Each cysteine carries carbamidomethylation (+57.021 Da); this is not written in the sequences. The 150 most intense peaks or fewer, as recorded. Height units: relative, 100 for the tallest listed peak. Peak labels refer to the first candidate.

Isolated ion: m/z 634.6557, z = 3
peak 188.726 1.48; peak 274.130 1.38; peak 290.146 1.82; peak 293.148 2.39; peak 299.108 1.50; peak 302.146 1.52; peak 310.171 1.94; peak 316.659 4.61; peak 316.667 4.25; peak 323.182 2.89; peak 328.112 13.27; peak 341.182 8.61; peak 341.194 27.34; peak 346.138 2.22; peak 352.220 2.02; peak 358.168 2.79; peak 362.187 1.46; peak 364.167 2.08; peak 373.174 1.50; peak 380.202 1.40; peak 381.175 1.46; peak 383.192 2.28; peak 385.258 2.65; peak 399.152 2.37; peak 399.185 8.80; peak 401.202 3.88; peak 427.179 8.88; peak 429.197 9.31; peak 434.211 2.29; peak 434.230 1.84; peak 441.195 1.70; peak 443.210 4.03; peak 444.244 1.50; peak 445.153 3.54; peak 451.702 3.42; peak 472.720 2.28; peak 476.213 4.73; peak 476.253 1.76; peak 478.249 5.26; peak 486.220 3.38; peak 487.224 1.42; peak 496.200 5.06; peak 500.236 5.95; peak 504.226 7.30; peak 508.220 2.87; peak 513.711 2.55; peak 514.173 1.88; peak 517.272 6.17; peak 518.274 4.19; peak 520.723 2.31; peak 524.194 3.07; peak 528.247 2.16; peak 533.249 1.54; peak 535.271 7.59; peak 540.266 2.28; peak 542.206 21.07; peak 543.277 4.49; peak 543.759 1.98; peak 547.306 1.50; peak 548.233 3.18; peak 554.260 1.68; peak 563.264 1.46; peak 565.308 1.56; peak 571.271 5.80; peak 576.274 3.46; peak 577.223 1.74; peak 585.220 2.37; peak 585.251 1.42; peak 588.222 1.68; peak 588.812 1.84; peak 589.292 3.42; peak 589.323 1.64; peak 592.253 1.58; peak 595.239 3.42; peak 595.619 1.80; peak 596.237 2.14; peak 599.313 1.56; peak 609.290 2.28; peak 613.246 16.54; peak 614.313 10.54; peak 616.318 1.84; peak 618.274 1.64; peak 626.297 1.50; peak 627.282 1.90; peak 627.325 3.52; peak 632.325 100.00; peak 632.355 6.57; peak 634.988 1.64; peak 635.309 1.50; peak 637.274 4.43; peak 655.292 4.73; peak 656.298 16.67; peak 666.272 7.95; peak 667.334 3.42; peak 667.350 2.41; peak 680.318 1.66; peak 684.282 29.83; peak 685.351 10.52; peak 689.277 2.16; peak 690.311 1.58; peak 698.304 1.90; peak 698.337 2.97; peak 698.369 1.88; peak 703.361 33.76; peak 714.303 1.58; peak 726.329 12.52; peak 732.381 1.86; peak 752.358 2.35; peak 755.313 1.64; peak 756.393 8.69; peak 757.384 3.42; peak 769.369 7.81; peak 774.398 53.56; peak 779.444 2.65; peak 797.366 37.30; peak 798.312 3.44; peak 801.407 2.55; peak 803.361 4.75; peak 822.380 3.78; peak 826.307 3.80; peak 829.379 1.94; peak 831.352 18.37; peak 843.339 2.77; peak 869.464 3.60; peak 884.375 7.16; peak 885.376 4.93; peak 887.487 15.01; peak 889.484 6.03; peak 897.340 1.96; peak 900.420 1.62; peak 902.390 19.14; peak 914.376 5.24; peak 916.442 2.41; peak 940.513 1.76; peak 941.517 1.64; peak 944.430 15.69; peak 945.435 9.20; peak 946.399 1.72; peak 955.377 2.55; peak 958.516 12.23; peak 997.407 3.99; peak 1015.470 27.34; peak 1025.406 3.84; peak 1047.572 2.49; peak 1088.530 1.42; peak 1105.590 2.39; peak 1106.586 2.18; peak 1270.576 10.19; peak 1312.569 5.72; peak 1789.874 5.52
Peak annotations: 341.194 y(3) +HGK; 478.249 y(4) +H; 535.271 y(5) +G; 632.325 y(6) +P; 316.667 y(6)(2+); 703.361 y(7) +A; 774.398 y(8) +A; 887.487 y(9) +I; 444.244 y(9)(2+); 958.516 y(10) +A; 1105.590 y(11) +F; 588.812 y(12)(2+) +A; 441.195 b(4); 540.266 b(5) +V; 655.292 b(6) +D; 726.329 b(7) +A; 797.366 b(8) +A; 944.430 b(9) +F; 1015.470 b(10) +A; 323.182 y(3)-H2O; 637.274 b(6)-H2O; 698.337 a(7); 769.369 a(8); 916.442 a(9); 328.112 PDD internal; 427.179 PDDV internal; 429.197 PGHH internal; 445.153 DDVD internal; 486.220 PGHHG internal; 542.206 PDDVD internal; 613.246 PDDVDA internal; 487.224 PGHHG internal 13C; 945.435 b(9) 13C; 1106.586 y(11) 13C
Best hit: IPDDVDAAFAIAAPGHHGK (almost certain, 98%)
Mods: none
Calculated mass: 1900.9432 Da
Backbone bonds with an ion: 13 of 18
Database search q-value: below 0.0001
Protein: Vitronectin (LOC106581031, A0A1S3NSE7)
Protein positions: 335-353
Order not fixed by the main ion series: I1-D4, H17-K19

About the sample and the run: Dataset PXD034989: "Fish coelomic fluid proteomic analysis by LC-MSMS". Enzymatic digestion was performed using trypsin. Analysis was carried out on timsTOF Pro.